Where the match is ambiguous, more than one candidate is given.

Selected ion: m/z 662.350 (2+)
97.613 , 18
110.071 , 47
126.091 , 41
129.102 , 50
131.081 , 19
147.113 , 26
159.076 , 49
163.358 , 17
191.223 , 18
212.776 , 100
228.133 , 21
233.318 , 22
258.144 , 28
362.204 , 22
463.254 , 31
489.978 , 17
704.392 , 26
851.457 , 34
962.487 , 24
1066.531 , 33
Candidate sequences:
* TGVSQFLQTSQK, 0.99
PTMs: none
Chemical formula: C57H94N16O20
Theoretical neutral mass: 1322.6830 Da
Explained intensity: 48%
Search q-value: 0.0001
Protein match: Ethanolamine-phosphate cytidylyltransferase (PCYT2, Q99447)
Species: Homo sapiens
Neutral mass: 1322.685 Da
Specificity: one end was not made by the enzyme
Residues whose order the peaks leave open: T1-G2, S4-Q5, L7-Q8, S10-Q11
Peak labels: 147.113 = y(1), 362.204 = y(3), 463.254 = y(4), 704.392 = y(6), 851.457 = y(7), 159.076 = b(2), 258.144 = b(3), 962.487 = b(9), 129.102 = y(1)-18, 131.081 = a(2)

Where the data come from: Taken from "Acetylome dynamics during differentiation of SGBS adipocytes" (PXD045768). Species sampled: Homo sapiens. The sample: strain: SGBS; material: differentiating adipocytes (cells); treatment: adipogenic differentiation; extract: acetyl-lysine immunoaffinity enriched peptides. Proteins were proteolysed with trypsin. What were the spectra measured on? Q Exactive HF.